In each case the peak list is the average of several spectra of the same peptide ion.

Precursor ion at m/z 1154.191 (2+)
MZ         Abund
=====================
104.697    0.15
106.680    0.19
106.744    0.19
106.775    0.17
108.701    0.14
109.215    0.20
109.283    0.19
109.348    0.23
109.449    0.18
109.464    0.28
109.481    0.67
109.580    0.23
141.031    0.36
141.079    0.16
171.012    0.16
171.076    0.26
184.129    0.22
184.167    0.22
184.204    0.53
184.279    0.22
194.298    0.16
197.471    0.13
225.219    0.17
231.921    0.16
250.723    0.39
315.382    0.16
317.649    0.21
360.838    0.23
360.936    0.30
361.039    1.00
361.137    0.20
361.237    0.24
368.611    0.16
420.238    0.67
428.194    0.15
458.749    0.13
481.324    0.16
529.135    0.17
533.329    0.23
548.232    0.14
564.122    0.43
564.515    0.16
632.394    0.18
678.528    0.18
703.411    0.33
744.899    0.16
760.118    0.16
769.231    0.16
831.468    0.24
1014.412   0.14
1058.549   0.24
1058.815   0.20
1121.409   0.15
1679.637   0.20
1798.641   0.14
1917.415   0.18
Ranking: {"(itraq8)-DIVAQIVSASIAGDIVK(itraq8)": 0.90}
Modified residues: an iTRAQ 8-plex tag on the N-terminus and an iTRAQ 8-plex tag on K17 | Formula: C89[13C]14H179N25[15N]2O31 | Intensity explained: 12% | Bond coverage: 5 of 16 | Stretches of unproven order: I6-K17
Peaks accounted for:
  420.238 b1
  533.329 b2
  632.394 b3
  703.411 b4
  831.468 b5

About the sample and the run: The sample was obtained from Arabidopsis thaliana. For these spectra the fragmentation method was HCD.